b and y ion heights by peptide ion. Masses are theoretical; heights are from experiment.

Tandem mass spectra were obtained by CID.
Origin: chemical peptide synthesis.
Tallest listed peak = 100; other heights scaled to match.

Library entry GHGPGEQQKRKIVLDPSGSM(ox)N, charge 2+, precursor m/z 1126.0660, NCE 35
1643.898 (I=100) [b15]
608.234 (I=51) [y6]
1029.026 (I=15) [y19++]
822.452 (I=8) [b15++]
1528.871 (I=7) [b14]
1316.718 (I=6) [b12]
1415.787 (I=4) [b13]
1060.039 (I=4) [b20++]
723.261 (I=3) [y7]
935.414 (I=2) [y9]
919.438 (I=2) [b9]
1203.634 (I=2) [b11]
1000.515 (I=2) [y18++]
791.343 (I=2) [b8]
914.495 (I=2) [b17++]
943.006 (I=1) [b18++]
1075.539 (I=1) [b10]
535.226 (I=1) [b6]
836.345 (I=1) [y8]
1716.906 (I=1) [y15]
1048.498 (I=1) [y10]
1332.694 (I=1) [y12]
870.979 (I=1) [b16++]
764.939 (I=1) [b14++]
1176.593 (I=1) [y11]
986.522 (I=1) [b19++]
1460.789 (I=1) [y13]
1588.848 (I=1) [y14]
424.150 (I=1) [y4]
1097.555 (I=1) [y20++]
708.397 (I=1) [b13++]
511.182 (I=1) [y5]
406.183 (I=1) [b5]
858.957 (I=1) [y15++]
349.162 (I=1) [b4]
367.128 (I=1) [y3]
663.284 (I=1) [b7]
602.321 (I=1) [b11++]
1845.949 (I=1) [y16]

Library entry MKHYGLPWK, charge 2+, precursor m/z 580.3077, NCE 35
900.473 (I=100) [y7]
450.740 (I=67) [y7++]
763.414 (I=35) [y6]
430.245 (I=29) [y3]
730.370 (I=26) [b6]
260.143 (I=24) [b2]
600.350 (I=19) [y5]
1013.503 (I=16) [b8]
560.265 (I=13) [b4]
507.255 (I=7) [b8++]
397.202 (I=6) [b3]
514.787 (I=6) [y8++]
543.329 (I=5) [y4]
827.423 (I=4) [b7]
333.192 (I=3) [y2]
1028.568 (I=2) [y8]
617.286 (I=2) [b5]
272.168 (I=1) [y4++]
414.215 (I=1) [b7++]
382.211 (I=1) [y6++]

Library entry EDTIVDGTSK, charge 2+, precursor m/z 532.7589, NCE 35
606.309 (I=100) [y6]
507.241 (I=67) [y5]
392.214 (I=15) [y4]
820.441 (I=9) [y8]
719.393 (I=9) [y7]
459.209 (I=6) [b4]
410.724 (I=4) [y8++]
558.277 (I=3) [b5]
346.124 (I=3) [b3]
234.145 (I=2) [y2]
245.077 (I=2) [b2]
673.304 (I=2) [b6]
335.193 (I=1) [y3]
468.238 (I=1) [y9++]
360.200 (I=1) [y7++]
918.405 (I=1) [b9]
831.373 (I=1) [b8]
935.468 (I=1) [y9]
730.325 (I=1) [b7]
254.124 (I=1) [y5++]

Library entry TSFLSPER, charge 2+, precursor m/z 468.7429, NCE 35
488.246 (I=100) [y4]
748.399 (I=77) [y6]
601.330 (I=56) [y5]
449.239 (I=45) [b4]
401.214 (I=37) [y3]
374.703 (I=37) [y6++]
336.155 (I=25) [b3]
189.087 (I=23) [b2]
536.271 (I=13) [b5]
175.119 (I=3) [y1]
835.431 (I=2) [y7]
762.367 (I=2) [b7]
418.219 (I=1) [y7++]
301.169 (I=1) [y5++]
304.162 (I=1) [y2]
633.324 (I=1) [b6]

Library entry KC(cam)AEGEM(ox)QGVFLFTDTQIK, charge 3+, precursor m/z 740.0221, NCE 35
683.810 (I=100) [b12++]
852.446 (I=74) [y7]
627.268 (I=66) [b11++]
705.378 (I=42) [y6]
965.530 (I=40) [y8]
634.848 (I=38) [y11++]
604.330 (I=32) [y5]
1112.599 (I=32) [y9]
807.868 (I=30) [b14++]
553.734 (I=29) [b10++]
675.277 (I=29) [b6]
865.382 (I=25) [b15++]
865.427 (I=25) [y15++]
757.344 (I=24) [b13++]
1106.460 (I=24) [b10]
979.935 (I=22) [b17++]
556.803 (I=21) [y9++]
489.213 (I=19) [b4]
489.303 (I=19) [y4]
772.395 (I=19) [y13++]
915.906 (I=14) [b16++]
822.312 (I=10) [b7]
546.234 (I=7) [b5]
1253.529 (I=7) [b11]
606.337 (I=6) [y10++]
388.255 (I=6) [y3]
1007.392 (I=5) [b9]
338.142 (I=5) [b6++]
1045.482 (I=5) [y18++]
504.200 (I=5) [b9++]
360.170 (I=5) [b3]
929.948 (I=5) [y16++]
698.877 (I=5) [y12++]
836.916 (I=5) [y14++]
289.133 (I=4) [b2]
1211.667 (I=3) [y10]
483.269 (I=3) [y8++]
426.727 (I=3) [y7++]
260.197 (I=2) [y2]
1268.688 (I=2) [y11]
475.689 (I=2) [b8++]
353.193 (I=1) [y6++]
1366.613 (I=1) [b12]
1513.681 (I=1) [b13]
302.669 (I=1) [y5++]
245.110 (I=1) [b4++]
245.155 (I=1) [y4++]
1830.804 (I=1) [b16]
1396.747 (I=1) [y12]

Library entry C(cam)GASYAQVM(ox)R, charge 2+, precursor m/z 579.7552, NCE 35
620.318 (I=100) [y5]
870.414 (I=89) [y7]
783.382 (I=67) [y6]
289.096 (I=57) [b3]
549.281 (I=52) [y4]
421.223 (I=32) [y3]
539.192 (I=27) [b5]
322.154 (I=20) [y2]
941.451 (I=20) [y8]
376.129 (I=19) [b4]
218.059 (I=13) [b2]
738.288 (I=11) [b7]
610.229 (I=11) [b6]
984.391 (I=10) [b9]
837.356 (I=10) [b8]
175.119 (I=5) [y1]
471.229 (I=4) [y8++]
998.472 (I=3) [y9]
435.711 (I=3) [y7++]
499.740 (I=2) [y9++]
392.195 (I=2) [y6++]

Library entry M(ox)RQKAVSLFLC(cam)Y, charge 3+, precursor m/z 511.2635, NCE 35
675.855 (I=100) [b11++]
595.839 (I=24) [b10++]
182.081 (I=8) [y1]
539.297 (I=6) [b9++]
342.112 (I=6) [y2]
455.196 (I=2) [y3]
631.334 (I=1) [b5]
465.763 (I=1) [b8++]
602.264 (I=1) [y4]
365.705 (I=1) [b6++]
432.202 (I=1) [b3]
802.380 (I=1) [y6]
409.221 (I=1) [b7++]
730.403 (I=1) [b6]
715.348 (I=1) [y5]
280.652 (I=1) [b4++]
316.171 (I=1) [b5++]
560.297 (I=1) [b4]
304.144 (I=1) [b2]
817.435 (I=1) [b7]
1190.671 (I=1) [b10]